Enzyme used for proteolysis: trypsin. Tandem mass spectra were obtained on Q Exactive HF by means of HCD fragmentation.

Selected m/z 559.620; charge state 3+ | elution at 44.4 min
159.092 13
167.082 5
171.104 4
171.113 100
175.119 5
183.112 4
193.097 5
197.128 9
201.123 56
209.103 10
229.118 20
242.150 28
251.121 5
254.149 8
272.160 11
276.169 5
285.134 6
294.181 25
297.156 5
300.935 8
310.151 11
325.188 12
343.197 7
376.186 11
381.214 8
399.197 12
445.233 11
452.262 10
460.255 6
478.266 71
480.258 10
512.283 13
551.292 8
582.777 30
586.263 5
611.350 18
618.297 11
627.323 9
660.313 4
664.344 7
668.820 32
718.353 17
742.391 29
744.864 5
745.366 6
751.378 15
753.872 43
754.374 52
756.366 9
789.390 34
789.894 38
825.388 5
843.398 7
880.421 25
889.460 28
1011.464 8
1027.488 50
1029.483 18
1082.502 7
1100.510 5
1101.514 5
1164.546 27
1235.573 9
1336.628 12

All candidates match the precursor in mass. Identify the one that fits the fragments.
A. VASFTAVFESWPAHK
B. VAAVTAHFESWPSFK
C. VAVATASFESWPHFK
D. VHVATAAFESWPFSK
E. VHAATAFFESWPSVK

Which one? B, VAAVTAHFESWPSFK.

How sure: very high, 99%
Peaks accounted for: immonium W 159.092; b2 171.113; int VT-H2O 183.112; int VT 201.123; int AH 209.103; b3 242.150; int AVT-H2O 254.149; int AVT 272.160; y2-H2O 276.169; int HF 285.134; y2 294.181; int TAH 310.151; int AAVT 343.197; y3 381.214; y4-H2O 460.255; y4 478.266; y9++ 582.777; y10++ 618.297; y5 664.344; y11++ 668.820; y12++ 718.353; y13-H2O++ 744.864; y13-NH3++ 745.366; y6 751.378; y13++ 753.872; y13++ 13C 754.374; y14++ 789.390; y14++ 13C 789.894; y7 880.421; y8 1027.488; y9 1164.546; y10 1235.573; y11 1336.628